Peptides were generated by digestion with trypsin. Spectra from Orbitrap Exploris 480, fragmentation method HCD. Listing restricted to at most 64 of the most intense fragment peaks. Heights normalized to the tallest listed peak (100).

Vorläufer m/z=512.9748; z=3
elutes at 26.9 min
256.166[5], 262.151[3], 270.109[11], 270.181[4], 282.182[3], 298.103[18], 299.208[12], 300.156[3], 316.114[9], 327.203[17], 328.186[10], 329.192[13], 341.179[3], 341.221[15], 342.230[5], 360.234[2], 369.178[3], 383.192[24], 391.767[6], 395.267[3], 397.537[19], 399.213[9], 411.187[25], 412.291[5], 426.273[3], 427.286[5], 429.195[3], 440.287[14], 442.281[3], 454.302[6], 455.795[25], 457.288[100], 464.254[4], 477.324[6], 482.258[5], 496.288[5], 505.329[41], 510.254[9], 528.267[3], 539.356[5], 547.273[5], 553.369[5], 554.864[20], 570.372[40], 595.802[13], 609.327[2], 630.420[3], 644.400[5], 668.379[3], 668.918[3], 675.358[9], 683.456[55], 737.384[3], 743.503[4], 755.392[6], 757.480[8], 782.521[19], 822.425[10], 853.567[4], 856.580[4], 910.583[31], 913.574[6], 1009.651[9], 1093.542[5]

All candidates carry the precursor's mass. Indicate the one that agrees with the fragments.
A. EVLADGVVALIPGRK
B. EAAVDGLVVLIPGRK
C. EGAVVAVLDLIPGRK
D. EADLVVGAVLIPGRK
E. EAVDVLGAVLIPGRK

Candidate D. Matched b and y ions: 10 for A, 9 for B, 5 for C, 19 for D and 14 for E.

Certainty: 0.99
Assigned peaks: internal-VVG (256.166), b3-H2O (298.103), internal-ADL (300.156), b3 (316.114), internal-VVGA (327.203), internal-DLV (328.186), internal-GAVL (341.221), y6(2+) (342.230), y3 (360.234), y7(2+) (391.767), b4-H2O (411.187), y8(2+) (427.286), b4 (429.195), y9(2+) (455.795), y4 (457.288), y10(2+) (505.329), b5-H2O (510.254), b5 (528.267), y11(2+) (554.864), y5 (570.372), b6-H2O (609.327), y13(2+) (668.918), y6 (683.456), b8-H2O (737.384), b8 (755.392), y7 (782.521), y8 (853.567), y9 (910.583), y10 (1009.651)